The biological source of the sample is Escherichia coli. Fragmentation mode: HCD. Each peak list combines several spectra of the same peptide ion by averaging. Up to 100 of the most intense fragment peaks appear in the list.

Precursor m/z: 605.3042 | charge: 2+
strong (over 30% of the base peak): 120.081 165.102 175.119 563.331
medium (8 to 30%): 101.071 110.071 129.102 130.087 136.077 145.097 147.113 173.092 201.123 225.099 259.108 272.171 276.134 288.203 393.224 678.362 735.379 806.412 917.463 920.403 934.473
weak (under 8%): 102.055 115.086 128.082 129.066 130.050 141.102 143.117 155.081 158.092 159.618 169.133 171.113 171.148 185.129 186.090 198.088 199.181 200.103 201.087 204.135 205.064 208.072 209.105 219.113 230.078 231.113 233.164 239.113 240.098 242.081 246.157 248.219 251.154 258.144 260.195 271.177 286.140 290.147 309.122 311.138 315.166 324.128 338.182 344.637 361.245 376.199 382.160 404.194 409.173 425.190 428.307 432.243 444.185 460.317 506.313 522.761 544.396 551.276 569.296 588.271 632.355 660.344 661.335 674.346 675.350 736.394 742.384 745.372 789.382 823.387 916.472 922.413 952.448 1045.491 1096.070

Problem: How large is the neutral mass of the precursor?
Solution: 1208.594 Da, calculated as (m/z − 1.00728) × 2.

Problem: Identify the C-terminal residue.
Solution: R, that is, arginine.

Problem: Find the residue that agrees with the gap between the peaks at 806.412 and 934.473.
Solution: That is a gap of 128.061, so it matches glutamine (Q) (residue mass 128.059).

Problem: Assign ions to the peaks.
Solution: 175.119 [y1]; 246.157 [y2]; 393.224 [y3]; 506.313 [y4]; 563.331 [y5]; 678.362 [y6]; 735.379 [y7]; 806.412 [y8]; 934.473 [y9]; 276.134 [b2]; 404.194 [b3]; 158.092 [y1-17]; 661.335 [y6-17]; 789.382 [y8-17]; 259.108 [b2-17]; 376.199 [a3]; 129.066 [internal-AG]; 143.117 [internal-GI-28]; 171.113 [internal-GI]; 200.103 [internal-QA]; 219.113 [internal-FA]; 230.078 [internal-GN(deam)G]; 286.140 [internal-N(deam)GI]; 101.071 [Imm-Q]; 120.081 [Imm-F]; 736.394 [y7 M+1]

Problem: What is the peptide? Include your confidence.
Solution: FQQAGN(deam)GIFAR (confident, 99%)

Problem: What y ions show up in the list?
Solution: y1, y2, y3, y4, y5, y6, y7, y8 and y9.

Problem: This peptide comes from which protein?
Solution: Aspartate carbamoyltransferase catalytic subunit (pyrB, P0A786), residues 287 to 297.

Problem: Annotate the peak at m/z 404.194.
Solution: mz=404.194; ion=b3; description=the first 3 residues (FQQ), charge 1+

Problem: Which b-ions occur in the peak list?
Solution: b2 and b3.